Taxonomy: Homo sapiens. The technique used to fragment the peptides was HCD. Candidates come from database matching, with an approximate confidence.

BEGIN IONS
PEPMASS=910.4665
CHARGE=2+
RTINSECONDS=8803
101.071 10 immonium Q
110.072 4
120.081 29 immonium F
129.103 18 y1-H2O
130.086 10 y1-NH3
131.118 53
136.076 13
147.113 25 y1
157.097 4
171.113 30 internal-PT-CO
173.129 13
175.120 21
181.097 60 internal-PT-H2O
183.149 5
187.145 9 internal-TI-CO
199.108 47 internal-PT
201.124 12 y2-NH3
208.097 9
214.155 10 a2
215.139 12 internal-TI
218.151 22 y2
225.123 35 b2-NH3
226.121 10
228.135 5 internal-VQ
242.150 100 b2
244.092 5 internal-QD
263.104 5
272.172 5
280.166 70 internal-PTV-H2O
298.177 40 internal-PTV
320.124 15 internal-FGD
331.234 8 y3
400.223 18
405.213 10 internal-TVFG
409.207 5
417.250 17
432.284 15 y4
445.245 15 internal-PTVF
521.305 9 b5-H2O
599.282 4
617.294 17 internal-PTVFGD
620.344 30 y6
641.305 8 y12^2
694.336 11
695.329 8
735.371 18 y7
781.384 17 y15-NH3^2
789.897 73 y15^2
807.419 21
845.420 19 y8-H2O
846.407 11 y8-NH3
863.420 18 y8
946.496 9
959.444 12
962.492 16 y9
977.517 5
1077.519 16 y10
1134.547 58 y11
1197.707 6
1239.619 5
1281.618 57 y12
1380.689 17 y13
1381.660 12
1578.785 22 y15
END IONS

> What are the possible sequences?
IQPTVFGDVQDGMTIAK (high, 99%)

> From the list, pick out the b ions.
b2.

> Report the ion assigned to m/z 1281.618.
m/z 1281.618 corresponds to y12, i.e. the last 12 residues (FGDVQDGMTIAK), charge 1+.